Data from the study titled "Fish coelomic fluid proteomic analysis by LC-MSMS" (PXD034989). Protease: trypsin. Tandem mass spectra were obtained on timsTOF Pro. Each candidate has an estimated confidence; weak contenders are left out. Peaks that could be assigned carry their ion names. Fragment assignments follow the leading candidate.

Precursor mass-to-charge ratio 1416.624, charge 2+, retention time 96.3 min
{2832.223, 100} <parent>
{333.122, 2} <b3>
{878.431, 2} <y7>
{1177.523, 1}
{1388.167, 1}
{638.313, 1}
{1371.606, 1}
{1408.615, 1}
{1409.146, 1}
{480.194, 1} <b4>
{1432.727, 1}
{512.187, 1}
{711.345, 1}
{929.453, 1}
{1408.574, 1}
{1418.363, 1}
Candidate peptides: {"C[Carbamidomethyl]ATFPC[Carbamidomethyl]EISTQAEC[Carbamidomethyl]LWTDWVTEK": "about even"}